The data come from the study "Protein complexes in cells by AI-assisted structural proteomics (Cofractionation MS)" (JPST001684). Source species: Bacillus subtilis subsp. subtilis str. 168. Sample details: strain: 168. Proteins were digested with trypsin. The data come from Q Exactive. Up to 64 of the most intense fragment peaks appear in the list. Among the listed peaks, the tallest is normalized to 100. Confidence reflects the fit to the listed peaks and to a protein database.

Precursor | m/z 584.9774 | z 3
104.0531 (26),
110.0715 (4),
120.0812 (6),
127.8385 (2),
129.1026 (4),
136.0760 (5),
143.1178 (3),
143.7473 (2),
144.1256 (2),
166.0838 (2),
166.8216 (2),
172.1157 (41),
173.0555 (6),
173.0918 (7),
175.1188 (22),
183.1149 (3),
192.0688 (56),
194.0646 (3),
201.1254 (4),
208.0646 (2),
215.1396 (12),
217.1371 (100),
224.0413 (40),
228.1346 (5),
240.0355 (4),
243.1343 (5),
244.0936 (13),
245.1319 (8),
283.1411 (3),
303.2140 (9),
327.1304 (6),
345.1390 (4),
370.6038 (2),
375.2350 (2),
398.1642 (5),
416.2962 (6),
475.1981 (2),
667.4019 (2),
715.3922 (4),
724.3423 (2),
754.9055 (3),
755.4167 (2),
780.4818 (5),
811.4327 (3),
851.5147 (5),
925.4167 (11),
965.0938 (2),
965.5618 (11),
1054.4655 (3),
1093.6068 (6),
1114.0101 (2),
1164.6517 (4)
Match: MIDGATAQNALNHIKR - 0.99
Calculated monoisotopic mass: 1751.9101 Da
Precursor error: +0.2 ppm
Explained intensity: 50%
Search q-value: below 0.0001
Source protein: Dihydrolipoyllysine-residue acetyltransferase component of pyruvate dehydrogenase complex (pdhC, P21883)
Protein positions: 415-430
Protein's organism: Bacillus subtilis
Precursor neutral mass: 1751.910 Da
Assigned peaks: 217.1371: a2; 104.0531: imm. M; 175.1188: y1; 244.0936: int(DGA); 965.5618: y8; 303.2140: y2; 245.1319: b2; 173.0918: int(AT); 173.0555: int(DG); 1093.6068: y9; 416.2962: y3; 780.4818: y6; 851.5147: y7; 228.1346: int(LN); 1164.6517: y10; 345.1390: int(DGAT); 110.0715: imm. H; 754.9055: y14^2; 811.4327: y15^2; 667.4019: y5